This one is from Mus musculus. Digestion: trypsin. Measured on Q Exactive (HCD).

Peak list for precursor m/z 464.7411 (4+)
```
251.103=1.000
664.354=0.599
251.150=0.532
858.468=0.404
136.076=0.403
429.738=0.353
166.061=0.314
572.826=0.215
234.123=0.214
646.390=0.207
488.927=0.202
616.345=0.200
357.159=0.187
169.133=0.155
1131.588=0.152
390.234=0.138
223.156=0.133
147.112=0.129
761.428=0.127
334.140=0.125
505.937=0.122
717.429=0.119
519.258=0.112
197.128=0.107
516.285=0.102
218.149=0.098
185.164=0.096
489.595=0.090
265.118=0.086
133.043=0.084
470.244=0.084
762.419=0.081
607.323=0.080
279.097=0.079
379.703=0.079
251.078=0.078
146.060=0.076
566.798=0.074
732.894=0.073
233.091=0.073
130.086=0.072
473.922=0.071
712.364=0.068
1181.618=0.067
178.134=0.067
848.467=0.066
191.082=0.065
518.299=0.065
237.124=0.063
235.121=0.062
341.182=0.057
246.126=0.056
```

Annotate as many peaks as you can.
130.086 -> y1-NH3 | 133.043 -> imm(C(cam)) | 136.076 -> imm(Y) | 147.112 -> y1 | 169.133 -> int. PV-CO | 197.128 -> int. PV | 218.149 -> y2 | 223.156 -> int. IH-CO | 251.103 -> a2 | 251.150 -> int. IH | 279.097 -> b2 | 341.182 -> int. PDK | 357.159 -> int. PVC[Carbamidomethyl] | 390.234 -> y4 | 429.738 -> y8^2+ | 470.244 -> int. PVC[Carbamidomethyl]L | 488.927 -> y13^3+ | 518.299 -> y5 | 607.323 -> y11-NH3^2+ | 646.390 -> y6 | 664.354 -> y12^2+ | 732.894 -> y13^2+ | 858.468 -> y8 | 1131.588 -> y10

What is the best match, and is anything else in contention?
1. DYIHPVC[Carbamidomethyl]LPDKQTAAK (0.99)

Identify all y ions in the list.
y1, y2, y4, y5, y6, y8, y10, y12 and y13.

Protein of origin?
Prothrombin (F2, P00735, Bos taurus), residues 479 to 494.

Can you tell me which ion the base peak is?
The annotation at m/z 251.103 is a2, which stands for the first 2 residues (DY), charge 1+, minus CO.